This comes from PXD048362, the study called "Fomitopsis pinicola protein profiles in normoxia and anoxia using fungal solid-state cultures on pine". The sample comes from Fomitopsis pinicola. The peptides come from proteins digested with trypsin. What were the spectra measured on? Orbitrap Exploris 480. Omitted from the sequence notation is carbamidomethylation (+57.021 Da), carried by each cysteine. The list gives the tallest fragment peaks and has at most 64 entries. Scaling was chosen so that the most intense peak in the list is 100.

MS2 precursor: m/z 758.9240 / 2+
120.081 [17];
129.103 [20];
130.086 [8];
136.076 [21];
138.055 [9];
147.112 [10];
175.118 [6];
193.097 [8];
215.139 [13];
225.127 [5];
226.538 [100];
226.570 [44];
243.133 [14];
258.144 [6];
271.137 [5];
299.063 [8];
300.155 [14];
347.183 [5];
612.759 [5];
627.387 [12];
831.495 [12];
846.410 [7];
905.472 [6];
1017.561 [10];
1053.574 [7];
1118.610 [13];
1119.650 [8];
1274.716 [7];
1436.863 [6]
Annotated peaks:
mz,ion
147.112,y1+
831.495,y8+
1017.561,y9+
1118.610,y10+
1274.716,y12+
243.133,b2+
300.155,b3+
129.103,y1-H2O+
130.086,y1-NH3+
225.127,b2-H2O+
215.139,a2+
258.144,int GVT
Peptide candidates:
#1 IEGVTWSLTQGVVK 0.90
Theoretical neutral mass: 1515.8297 Da; Precursor mass error: +2.5 ppm; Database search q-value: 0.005; Precursor neutral mass: 1515.833 Da; Order not fixed by the main ion series: I1-E2, S7-V13